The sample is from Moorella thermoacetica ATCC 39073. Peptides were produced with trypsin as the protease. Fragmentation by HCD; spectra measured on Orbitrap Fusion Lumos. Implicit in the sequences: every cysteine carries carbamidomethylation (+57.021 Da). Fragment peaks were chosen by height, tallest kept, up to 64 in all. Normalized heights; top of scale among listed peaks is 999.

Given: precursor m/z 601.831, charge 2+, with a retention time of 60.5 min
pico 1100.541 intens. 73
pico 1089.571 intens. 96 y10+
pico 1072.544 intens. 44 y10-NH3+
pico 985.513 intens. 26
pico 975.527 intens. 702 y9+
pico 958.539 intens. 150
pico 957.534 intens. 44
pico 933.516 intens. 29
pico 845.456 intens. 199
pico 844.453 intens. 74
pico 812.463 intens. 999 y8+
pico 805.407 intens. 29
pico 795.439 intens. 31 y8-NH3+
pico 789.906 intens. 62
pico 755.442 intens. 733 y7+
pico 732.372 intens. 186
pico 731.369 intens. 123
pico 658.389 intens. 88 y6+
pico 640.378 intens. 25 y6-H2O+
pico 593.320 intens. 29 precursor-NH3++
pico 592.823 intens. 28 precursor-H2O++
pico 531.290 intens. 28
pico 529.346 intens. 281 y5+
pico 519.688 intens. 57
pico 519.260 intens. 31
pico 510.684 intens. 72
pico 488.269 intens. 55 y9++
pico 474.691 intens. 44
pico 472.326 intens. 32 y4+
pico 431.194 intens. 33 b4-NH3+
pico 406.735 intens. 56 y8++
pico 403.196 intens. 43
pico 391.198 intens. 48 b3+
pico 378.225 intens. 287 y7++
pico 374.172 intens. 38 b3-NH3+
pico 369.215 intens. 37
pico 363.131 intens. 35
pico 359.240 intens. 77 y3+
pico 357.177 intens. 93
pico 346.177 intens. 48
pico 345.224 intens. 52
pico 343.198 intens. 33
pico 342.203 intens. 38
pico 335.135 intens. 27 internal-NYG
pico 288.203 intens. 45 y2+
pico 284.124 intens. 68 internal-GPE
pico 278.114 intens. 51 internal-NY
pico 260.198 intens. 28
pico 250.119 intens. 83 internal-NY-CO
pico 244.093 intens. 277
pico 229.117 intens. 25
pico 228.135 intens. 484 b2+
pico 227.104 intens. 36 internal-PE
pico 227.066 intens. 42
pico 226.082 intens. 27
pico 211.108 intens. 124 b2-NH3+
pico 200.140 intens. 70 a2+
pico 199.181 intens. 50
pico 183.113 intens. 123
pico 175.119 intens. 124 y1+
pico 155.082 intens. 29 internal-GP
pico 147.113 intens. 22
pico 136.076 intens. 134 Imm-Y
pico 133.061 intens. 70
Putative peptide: LNYGPEGLAIR
Confidence: firm, 99%
Modified residues: none
Elemental formula: C54H87N15O16
Calculated monoisotopic mass: 1201.6455 Da
Measured neutral mass: 1201.647 Da
Probable second peptide in the scan: DQLLEAADAVR (2+), giving b2+ 244.09, y3+ 345.22, b3+ 357.18, y5+ 531.29, y7+ 731.37, y8+ 844.45, y9+ 957.53